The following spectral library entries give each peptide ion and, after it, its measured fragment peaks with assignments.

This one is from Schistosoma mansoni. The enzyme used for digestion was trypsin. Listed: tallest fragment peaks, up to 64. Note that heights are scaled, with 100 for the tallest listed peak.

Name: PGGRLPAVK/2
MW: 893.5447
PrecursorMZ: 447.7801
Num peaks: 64
70.0659 56 imm P
72.0816 57 imm V
74.0607 2
84.0451 2
84.0815 37 imm K-NH3
86.0970 15 imm L/I
101.0714 1
101.1076 2 imm K
104.0533 6
110.0715 9
120.0812 4
127.0871 2 a2
129.1026 41 y1-H2O
130.0866 44 y1-NH3
136.0760 6
140.0706 2
147.1130 53 y1
155.0817 3 b2
169.0977 2 int. PA
173.1286 2
175.1192 4
198.3991 1
222.0949 3
228.1708 3 y2-H2O
235.1444 1
246.1816 12 y2
267.1162 7
275.6764 2
315.1775 1
317.2185 1 y3
321.1565 2
351.1774 2 b4-NH3
362.0258 1
368.2039 10 b4
414.2716 5 y4
436.2674 2
453.2933 5 a5
460.2513 1
464.2614 5 b5-NH3
481.2885 9 b5
501.2461 3
552.3259 7
578.3431 4 b6
600.3147 8
604.3567 1
621.3844 38 a7
623.3998 3
632.3514 4 b7-NH3
649.3785 100 b7
667.3844 1
669.4061 4
703.4252 1
720.4520 59 a8
731.4224 1 b8-NH3
740.4785 3 y7
748.4473 39 b8
763.3782 3
765.4723 2
766.4591 5
779.4868 1
780.4753 4 y8-NH3
797.4996 22 y8
877.5258 4
894.5521 35 p
Estimated probability: 99%

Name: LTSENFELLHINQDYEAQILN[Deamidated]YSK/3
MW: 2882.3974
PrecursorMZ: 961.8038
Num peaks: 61
198.9372 4
200.1029 4 int. AQ
200.1390 4 int. IN-CO
200.2307 4
201.6963 4
204.0870 5
215.1393 29 b2
216.1346 4 y2-H2O
217.0820 13 int. SE
223.1556 4 int. LH-CO
226.0832 4 int. EN-H2O
228.1349 4 int. IN
234.1448 33 y2
244.0929 5 int. EN
251.1028 9 int. YS
251.1510 4 int. LH
260.0129 4
262.1198 5 int. NF
275.9729 4
277.1192 4 int. FE
284.1611 13 b3-H2O
299.1729 4
331.1238 7 int. SEN
345.2177 5
363.1170 5
364.2361 7 int. LLH
367.7846 5
395.6634 12
395.6908 11
395.7230 11
395.7598 13
395.8054 7
395.8591 5
395.9048 9
397.2076 69 y3
484.2059 5
503.2977 5
512.2349 100 y4
545.5825 6
625.3205 42 y5
640.3464 7
728.3074 9
738.4042 22 y6
747.4408 7
827.4177 1
866.4623 10 y7
937.4964 28 y8
970.4552 7
1066.5281 9
1071.5044 10
1160.4783 9
1229.6069 19 y10
1283.3354 9
1344.6328 12 y11
1524.8530 10
1582.6351 31
1582.8656 52
1583.1683 49
1586.7274 28 y13
1700.8215 11
2480.2510 20
Estimated probability: 99%